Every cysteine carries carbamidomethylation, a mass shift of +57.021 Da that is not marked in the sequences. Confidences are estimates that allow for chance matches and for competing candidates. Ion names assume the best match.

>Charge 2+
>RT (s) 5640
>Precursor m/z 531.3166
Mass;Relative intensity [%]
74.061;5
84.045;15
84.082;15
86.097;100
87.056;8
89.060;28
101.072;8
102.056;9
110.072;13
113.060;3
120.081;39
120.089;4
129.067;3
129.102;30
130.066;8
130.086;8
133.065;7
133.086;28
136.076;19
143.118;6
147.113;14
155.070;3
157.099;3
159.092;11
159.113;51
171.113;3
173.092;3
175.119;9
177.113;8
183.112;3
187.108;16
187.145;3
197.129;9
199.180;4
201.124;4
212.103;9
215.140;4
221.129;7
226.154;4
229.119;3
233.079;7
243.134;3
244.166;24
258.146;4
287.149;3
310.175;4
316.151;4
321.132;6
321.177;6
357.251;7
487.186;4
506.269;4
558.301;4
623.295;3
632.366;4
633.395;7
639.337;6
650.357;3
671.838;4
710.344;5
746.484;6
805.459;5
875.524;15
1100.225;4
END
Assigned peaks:
* 147.113 = y(1) +K
* 244.166 = y(2) +P
* 357.251 = y(3) +L
* 633.395 = y(5) +LY
* 746.484 = y(6) +L
* 875.524 = y(7) +E
* 187.108 = b(2) +SV
* 316.151 = b(3) +E
* 129.102 = y(1)-18
* 130.086 = y(1)-17
* 226.154 = y(2)-18
* 159.113 = a(2)
* 201.124 = int VE-28
* 215.140 = int EL-28
* 229.119 = int VE
* 243.134 = int EL
* 84.045 = imm. E-18
* 84.082 = imm. K-17
* 86.097 = imm. L/I
* 102.056 = imm. E
* 136.076 = imm. Y
Proposed peptide: SVELLYLPK
Confidence: 0.99
PTMs: none
Molecular formula: C51H84N10O14
Mass error: +1.7 ppm
Bonds covered: 6 of 8
Protein: tRNA wybutosine-synthesizing protein 4 (PPM2, Q08282)
Location: 40-48

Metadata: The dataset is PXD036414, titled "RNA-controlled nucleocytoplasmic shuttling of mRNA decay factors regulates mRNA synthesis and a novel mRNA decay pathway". Sample: Saccharomyces cerevisiae. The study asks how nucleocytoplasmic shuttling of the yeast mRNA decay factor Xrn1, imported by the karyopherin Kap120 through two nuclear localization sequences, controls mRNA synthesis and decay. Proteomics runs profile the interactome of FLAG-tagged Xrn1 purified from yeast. Recorded for this sample: treatment: anti-FLAG pull-down (bait Xrn1-FLAG); extract: SDS-PAGE in-gel tryptic digest. Protease: trypsin. MS/MS on Q Exactive, fragmentation by HCD.